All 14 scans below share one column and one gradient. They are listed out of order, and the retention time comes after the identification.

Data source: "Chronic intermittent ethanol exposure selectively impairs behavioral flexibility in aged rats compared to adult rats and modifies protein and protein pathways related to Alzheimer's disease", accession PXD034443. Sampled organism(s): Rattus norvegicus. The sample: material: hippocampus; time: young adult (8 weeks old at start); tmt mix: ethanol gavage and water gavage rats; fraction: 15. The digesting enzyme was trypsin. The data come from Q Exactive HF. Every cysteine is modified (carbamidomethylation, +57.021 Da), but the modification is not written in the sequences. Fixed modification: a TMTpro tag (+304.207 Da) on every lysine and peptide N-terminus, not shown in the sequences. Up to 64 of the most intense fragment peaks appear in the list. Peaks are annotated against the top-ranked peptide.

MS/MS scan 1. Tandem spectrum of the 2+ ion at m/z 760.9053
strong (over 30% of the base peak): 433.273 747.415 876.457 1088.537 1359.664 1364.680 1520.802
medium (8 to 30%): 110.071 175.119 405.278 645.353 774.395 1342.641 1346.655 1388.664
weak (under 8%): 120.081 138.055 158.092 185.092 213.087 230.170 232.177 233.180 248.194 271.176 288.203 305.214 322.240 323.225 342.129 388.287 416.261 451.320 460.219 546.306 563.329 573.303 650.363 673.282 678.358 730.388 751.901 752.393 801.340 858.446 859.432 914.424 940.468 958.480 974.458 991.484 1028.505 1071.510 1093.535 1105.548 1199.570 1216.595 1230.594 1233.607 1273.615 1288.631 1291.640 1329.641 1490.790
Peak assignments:
120.081	imm F
158.092	y1-NH3
175.119	y1
185.092	int(PS)
213.087	int(PD)
271.176	y2-NH3
288.203	y2
305.214	tag ion
342.129	int(PDE)
405.278	a1
416.261	y3
433.273	b1
460.219	int(PSFQ)
546.306	y4-NH3
563.329	y4
573.303	int(PSFQI)
645.353	b3
650.363	y5
673.282	int(PDEPSF)
730.388	y6-NH3
747.415	y6
751.901	p-H2O++
752.393	p-NH3++
774.395	b4
858.446	y7-H2O
859.432	y7-NH3
876.457	y7
940.468	b6-H2O
958.480	b6
974.458	y8-NH3
991.484	y8
1071.510	y9-NH3
1088.537	y9
1105.548	b7
1233.607	b8
1520.802	p
Match: QPDEPSFQIR (99%)
Retention time: 52.0 min

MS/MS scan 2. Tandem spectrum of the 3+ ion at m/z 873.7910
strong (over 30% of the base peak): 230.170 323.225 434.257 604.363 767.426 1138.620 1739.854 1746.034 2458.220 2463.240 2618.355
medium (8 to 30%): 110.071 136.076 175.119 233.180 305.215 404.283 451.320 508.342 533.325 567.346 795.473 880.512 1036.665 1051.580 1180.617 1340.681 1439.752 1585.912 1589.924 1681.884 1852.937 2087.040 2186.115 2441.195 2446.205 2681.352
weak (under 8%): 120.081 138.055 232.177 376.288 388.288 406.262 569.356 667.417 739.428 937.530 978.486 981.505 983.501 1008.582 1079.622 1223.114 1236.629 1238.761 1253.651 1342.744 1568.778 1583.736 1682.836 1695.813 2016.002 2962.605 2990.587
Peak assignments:
136.076	imm Y
175.119	y1
305.215	tag ion
406.262	a1
434.257	b1
533.325	b2
604.363	b3
739.428	a4
767.426	b4
880.512	b5
937.530	b6
1051.580	b7
1138.620	y6
1180.617	b8
1236.629	y7-NH3
1253.651	y7
1340.681	y8
1439.752	y9
1568.778	y10
1682.836	y11
1852.937	y13
2016.002	y14
2087.040	y15
2186.115	y16
Match: EVAYLGNEVSDEECLKR (99%)
Retention time: 61.1 min

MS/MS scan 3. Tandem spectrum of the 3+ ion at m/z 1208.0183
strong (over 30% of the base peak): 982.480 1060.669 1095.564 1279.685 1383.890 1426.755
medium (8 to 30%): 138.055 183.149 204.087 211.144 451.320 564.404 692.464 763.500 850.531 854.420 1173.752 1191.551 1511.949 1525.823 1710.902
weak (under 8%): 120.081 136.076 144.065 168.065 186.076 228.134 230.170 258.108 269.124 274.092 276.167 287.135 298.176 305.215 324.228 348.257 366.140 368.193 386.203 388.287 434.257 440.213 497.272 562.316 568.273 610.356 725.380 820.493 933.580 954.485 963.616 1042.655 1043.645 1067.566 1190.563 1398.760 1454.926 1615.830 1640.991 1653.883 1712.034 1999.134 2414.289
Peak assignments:
120.081	imm F
136.076	imm Y
183.149	int(PI-CO)
211.144	int(PI)
228.134	int(VQ)
258.108	int(EQ)
269.124	int(QGT-H2O)
287.135	int(QGT)
298.176	int(PIS)
305.215	tag ion
324.228	int(PII)
386.203	int(VQGT)
434.257	b1
451.320	y1
497.272	int(PISAQ)
562.316	b2
564.404	y2
610.356	int(PISAQL)
692.464	y3
725.380	b3
763.500	y4
850.531	y5
854.420	b4
954.485	a5
963.616	y6
982.480	b5
1042.655	y7-H2O
1043.645	y7-NH3
1060.669	y7
1067.566	a6
1095.564	b6
1173.752	y8
1279.685	b8
1383.890	y10
1398.760	a9
1426.755	b9
1454.926	y11
1511.949	y12
1525.823	b10
1640.991	y13
1653.883	b11
1710.902	b12
1712.034	y14
Match: EQYEQILAFVQGTVAEGAPIIPISAQLK (99%)
Retention time: 106.6 min

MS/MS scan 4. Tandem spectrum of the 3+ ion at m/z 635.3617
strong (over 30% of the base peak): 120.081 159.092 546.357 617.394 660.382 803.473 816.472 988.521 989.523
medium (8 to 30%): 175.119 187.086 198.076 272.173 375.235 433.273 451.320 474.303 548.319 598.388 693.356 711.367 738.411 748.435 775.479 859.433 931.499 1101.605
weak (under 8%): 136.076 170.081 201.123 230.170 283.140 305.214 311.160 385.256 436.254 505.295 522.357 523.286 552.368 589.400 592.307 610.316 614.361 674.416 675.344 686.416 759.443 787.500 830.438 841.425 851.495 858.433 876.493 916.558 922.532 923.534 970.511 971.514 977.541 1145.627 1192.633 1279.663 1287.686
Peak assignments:
159.092	imm W
175.119	y1
201.123	int(SI)
305.214	tag ion
375.235	y3
433.273	b1
474.303	y4
546.357	b2
589.400	a3
617.394	b3
660.382	y5
775.479	a4
803.473	b4
816.472	y7
916.558	b5
931.499	y8
970.511	y9-H2O
988.521	y9
989.523	y9 M+1
1101.605	y10
1145.627	b8
1287.686	y11
Match: QLAWIGDGVWVSIR (99%)
Retention time: 96.3 min

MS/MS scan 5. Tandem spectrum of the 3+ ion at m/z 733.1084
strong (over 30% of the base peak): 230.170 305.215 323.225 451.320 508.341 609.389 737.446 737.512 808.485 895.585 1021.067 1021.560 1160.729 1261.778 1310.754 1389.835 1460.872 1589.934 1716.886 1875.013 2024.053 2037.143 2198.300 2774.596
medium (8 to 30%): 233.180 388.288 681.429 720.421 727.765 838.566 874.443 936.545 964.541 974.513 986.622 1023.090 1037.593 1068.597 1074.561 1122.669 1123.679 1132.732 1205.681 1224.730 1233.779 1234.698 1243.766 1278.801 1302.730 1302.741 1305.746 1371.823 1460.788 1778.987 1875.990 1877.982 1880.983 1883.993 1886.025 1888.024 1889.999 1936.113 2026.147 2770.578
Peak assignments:
305.215	tag ion
451.320	y1
508.341	y2
609.389	y3
720.421	y4-NH3
737.446	y4
737.512	b1
808.485	y5
838.566	b2
895.585	b3
936.545	y6
1037.593	y7
1132.732	a6
1160.729	b6
1205.681	y9
1233.779	a7
1243.766	b7-H2O
1261.778	b7
1302.730	y10
1371.823	b8-H2O
1389.835	b8
1460.872	b9
Match: KTGPPATQAQTGK (99%)
Retention time: 32.4 min

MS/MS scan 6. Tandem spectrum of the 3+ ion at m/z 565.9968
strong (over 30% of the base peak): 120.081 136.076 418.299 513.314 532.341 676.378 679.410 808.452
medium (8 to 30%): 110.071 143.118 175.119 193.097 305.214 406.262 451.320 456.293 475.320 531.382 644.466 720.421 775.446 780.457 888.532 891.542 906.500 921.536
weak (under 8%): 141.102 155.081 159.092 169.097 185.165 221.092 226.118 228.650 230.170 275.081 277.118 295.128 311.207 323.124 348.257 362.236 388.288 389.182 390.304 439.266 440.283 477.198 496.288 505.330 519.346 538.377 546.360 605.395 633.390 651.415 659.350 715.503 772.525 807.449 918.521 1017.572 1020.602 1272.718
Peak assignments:
120.081	imm F
136.076	imm Y
141.102	int(PA-CO)
155.081	int(GP)
169.097	int(PA)
175.119	y1
193.097	int(YG-CO)
221.092	int(YG)
226.118	int(GPA)
228.650	y4++
277.118	int(FE)
305.214	tag ion
362.236	b1
389.182	int(YGPA)
439.266	y4-NH3
456.293	y4
475.320	b2
496.288	y5-NH3
513.314	y5
532.341	b3
651.415	a4
659.350	y6-NH3
676.378	y6
679.410	b4
775.446	y7
780.457	a5
808.452	b5
888.532	y8
921.536	b6
1017.572	y9
1020.602	b7
Match: GLGFELVYGPAIR (99%)
Retention time: 89.4 min

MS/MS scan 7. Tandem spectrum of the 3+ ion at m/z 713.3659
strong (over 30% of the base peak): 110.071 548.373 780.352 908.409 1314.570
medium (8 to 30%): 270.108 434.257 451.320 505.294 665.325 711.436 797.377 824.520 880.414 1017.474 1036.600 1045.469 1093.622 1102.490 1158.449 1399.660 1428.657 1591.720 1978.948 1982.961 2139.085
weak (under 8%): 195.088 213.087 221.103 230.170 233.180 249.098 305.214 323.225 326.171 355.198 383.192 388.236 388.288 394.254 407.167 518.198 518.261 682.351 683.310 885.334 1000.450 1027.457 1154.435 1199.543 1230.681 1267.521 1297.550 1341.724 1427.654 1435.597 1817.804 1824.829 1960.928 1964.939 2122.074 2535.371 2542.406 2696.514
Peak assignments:
110.071	imm H
195.088	int(HG)
213.087	int(PD)
270.108	int(GPD)
305.214	tag ion
326.171	int(PDI)
383.192	int(GPDI)
407.167	int(HGPD)
434.257	b1
451.320	y1
505.294	b2
548.373	y2
665.325	b3
711.436	y3
780.352	b4
824.520	y4
880.414	a5
908.409	b5
1017.474	a6
1027.457	b6-H2O
1036.600	y6
1045.469	b6
1093.622	y7
1102.490	b7
1199.543	b8
1230.681	y8
1297.550	b9-NH3
1314.570	b9
1341.724	y9-NH3
1399.660	a10
1427.654	b10
Match: EACDQHGPDIYPK (99%)
Retention time: 41.4 min

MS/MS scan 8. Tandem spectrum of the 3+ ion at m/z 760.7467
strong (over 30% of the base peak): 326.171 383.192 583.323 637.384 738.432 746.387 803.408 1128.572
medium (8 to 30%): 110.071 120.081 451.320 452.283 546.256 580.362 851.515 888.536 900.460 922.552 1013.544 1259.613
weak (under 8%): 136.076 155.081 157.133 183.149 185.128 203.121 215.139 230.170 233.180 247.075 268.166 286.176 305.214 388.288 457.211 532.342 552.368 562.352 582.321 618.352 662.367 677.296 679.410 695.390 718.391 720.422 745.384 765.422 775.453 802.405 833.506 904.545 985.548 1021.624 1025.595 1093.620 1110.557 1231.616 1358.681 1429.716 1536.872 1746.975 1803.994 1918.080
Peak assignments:
120.081	imm F
136.076	imm Y
155.081	int(GP)
157.133	int(AL-CO)
185.128	int(AL)
215.139	int(LT)
247.075	int(DM)
268.166	int(GPL)
286.176	int(ALT)
305.214	tag ion
326.171	int(PLD)
383.192	int(GPLD)
451.320	y1
452.283	b1
457.211	int(PLDM)
562.352	y2-H2O
580.362	y2
583.323	b2
637.384	y3
718.391	a3
720.422	y4-H2O
738.432	y4
746.387	b3
803.408	b4
833.506	y5-H2O
851.515	y5
900.460	b5
904.545	y6-H2O
922.552	y6
985.548	a6
1013.544	b6
1021.624	y7
1110.557	b7-H2O
1128.572	b7
1231.616	a8
1259.613	b8
1358.681	b9
1429.716	b10
Match: FMYGPLDMVALTGEK (99%)
Retention time: 99.3 min

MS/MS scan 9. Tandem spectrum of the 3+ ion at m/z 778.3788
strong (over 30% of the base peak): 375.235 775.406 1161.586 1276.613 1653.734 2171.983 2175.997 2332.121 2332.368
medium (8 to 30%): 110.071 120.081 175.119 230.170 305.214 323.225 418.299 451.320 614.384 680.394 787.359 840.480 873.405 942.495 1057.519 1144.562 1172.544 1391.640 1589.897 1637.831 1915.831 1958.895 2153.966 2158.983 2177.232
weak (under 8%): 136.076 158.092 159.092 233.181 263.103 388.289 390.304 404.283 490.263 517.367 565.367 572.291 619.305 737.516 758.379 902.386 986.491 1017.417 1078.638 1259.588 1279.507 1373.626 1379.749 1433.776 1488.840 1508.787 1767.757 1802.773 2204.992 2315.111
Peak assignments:
120.081	imm F
158.092	y1-NH3
175.119	y1
263.103	int(FD)
305.214	tag ion
375.235	y3
390.304	a1
418.299	b1
490.263	y4
565.367	b2
572.291	y10-H2O++
619.305	y5
680.394	b3
758.379	y6-NH3
775.406	y6
873.405	y7-NH3
942.495	b5
986.491	y8-NH3
1057.519	b6
1144.562	y10-NH3
1161.586	y10
1172.544	b7
1259.588	y11-NH3
1276.613	y11
1373.626	y12-H2O
1391.640	y12
1653.734	y14
1915.831	y16
1958.895	b14
Match: IFDFDDDGTLDREDLSR (99%)
Retention time: 78.7 min

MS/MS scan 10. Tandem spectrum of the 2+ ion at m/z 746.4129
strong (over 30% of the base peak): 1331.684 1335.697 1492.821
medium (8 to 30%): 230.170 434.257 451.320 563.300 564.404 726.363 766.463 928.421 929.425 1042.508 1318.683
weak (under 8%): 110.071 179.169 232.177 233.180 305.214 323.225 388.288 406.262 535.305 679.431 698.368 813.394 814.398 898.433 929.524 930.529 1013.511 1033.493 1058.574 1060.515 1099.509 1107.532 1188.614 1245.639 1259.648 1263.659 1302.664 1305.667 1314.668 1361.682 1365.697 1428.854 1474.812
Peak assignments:
305.214	tag ion
406.262	a1
434.257	b1
451.320	y1
535.305	a2
563.300	b2
564.404	y2
679.431	y3
698.368	a3
726.363	b3
766.463	y4
813.394	b4
928.421	b5
929.524	y5
1058.574	y6
Match: EEYSDLK (99%)
Retention time: 46.5 min

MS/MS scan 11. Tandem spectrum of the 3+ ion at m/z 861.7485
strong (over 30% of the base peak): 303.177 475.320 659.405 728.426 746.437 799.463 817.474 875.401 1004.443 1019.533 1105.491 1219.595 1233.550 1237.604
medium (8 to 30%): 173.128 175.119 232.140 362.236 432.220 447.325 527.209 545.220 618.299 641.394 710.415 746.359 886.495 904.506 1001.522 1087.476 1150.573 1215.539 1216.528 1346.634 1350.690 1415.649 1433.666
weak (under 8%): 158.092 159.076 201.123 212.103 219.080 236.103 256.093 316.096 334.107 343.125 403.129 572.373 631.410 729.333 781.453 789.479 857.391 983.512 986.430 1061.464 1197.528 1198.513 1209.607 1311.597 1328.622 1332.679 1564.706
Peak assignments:
158.092	y1-NH3
159.076	int(SA)
173.128	int(SL-CO)
175.119	y1
201.123	int(SL)
219.080	int(MS)
232.140	y2
303.177	y3
316.096	int(SDM-H2O)
334.107	int(SDM)
362.236	b1
432.220	y4
447.325	a2
475.320	b2
545.220	int(PSSASD)
572.373	b3
618.299	y5
631.410	a4
641.394	b4-H2O
659.405	b4
728.426	b5-H2O
729.333	y6-NH3
746.359	y6
746.437	b5
789.479	a6
799.463	b6-H2O
817.474	b6
857.391	y7-H2O
875.401	y7
886.495	b7-H2O
904.506	b7
986.430	y8-H2O
1001.522	b8-H2O
1004.443	y8
1019.533	b8
1087.476	y9-H2O
1105.491	y9
1150.573	b9
1209.607	a10
1215.539	y10-H2O
1216.528	y10-NH3
1219.595	b10-H2O
1233.550	y10
1237.604	b10
1328.622	y11-H2O
1332.679	b11-H2O
1346.634	y11
1350.690	b11
1415.649	y12-H2O
1433.666	y12
1564.706	y13
Match: GLPSSASDMSLQTEEQWEAGR (99%)
Retention time: 71.6 min

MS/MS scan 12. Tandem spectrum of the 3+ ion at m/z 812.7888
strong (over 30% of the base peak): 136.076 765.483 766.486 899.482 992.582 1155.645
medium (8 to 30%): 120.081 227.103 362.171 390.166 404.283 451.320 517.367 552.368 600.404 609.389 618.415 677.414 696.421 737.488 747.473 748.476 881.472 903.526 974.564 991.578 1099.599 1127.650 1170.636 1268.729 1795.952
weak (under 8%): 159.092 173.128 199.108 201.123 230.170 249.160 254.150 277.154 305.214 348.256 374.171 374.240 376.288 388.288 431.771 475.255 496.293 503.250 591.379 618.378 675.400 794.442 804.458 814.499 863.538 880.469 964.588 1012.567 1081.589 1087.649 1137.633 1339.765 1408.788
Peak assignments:
120.081	imm F
136.076	imm Y
305.214	tag ion
374.171	int(FPE)
376.288	a1
390.166	int(PEY)
404.283	b1
451.320	y1
503.250	int(PEYI)
517.367	b2
552.368	y2
591.379	y3-H2O
600.404	b3-H2O
609.389	y3
618.415	b3
696.421	y4
737.488	a4
747.473	b4-H2O
765.483	b4
880.469	y6-H2O
991.578	b6
Match: VLTFPEYIASLSDSGTK (99%)
Retention time: 98.1 min

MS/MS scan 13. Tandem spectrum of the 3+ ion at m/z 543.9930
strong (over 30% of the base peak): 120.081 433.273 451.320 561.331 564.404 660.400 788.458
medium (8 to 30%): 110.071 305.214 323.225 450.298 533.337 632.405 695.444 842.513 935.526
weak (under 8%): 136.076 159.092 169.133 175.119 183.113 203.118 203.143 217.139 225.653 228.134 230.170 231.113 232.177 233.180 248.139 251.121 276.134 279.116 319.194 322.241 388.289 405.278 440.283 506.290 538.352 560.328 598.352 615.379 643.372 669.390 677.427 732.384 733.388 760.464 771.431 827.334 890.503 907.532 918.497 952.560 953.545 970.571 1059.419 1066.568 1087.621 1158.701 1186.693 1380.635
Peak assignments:
120.081	imm F
228.134	int(QV)
248.139	int(QF-CO)
251.121	int(FM-CO)
276.134	int(QF)
279.116	int(FM)
305.214	tag ion
405.278	a1
433.273	b1
451.320	y1
533.337	a2
561.331	b2
564.404	y2
632.405	a3
643.372	b3-NH3
660.400	b3
695.444	y3
760.464	a4
771.431	b4-NH3
788.458	b4
842.513	y4
907.532	a5
918.497	b5-NH3
935.526	b5
953.545	y5-NH3
970.571	y5
1066.568	b6
Match: QQVQFMLK (99%)
Retention time: 68.7 min

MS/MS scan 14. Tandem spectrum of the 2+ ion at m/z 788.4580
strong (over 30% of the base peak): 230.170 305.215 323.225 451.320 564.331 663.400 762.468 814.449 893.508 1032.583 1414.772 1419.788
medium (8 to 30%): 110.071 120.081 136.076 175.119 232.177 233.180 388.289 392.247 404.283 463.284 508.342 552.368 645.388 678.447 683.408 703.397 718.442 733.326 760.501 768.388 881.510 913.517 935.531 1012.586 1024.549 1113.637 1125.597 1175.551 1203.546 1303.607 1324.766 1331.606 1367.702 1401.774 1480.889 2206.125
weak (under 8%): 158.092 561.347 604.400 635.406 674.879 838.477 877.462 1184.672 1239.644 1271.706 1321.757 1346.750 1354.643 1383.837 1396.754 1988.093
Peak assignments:
305.215	tag ion
392.247	b1
451.320	y1
463.284	b2
552.368	y2
564.331	b3
635.406	a4
645.388	b4-H2O
663.400	b4
683.408	y3
762.468	b5
814.449	y4
893.508	b6
913.517	y5
1012.586	y6
1024.549	b7
1113.637	y7
1125.597	b8
1184.672	y8
Match: SATVVMMTK (99%)
Retention time: 60.5 min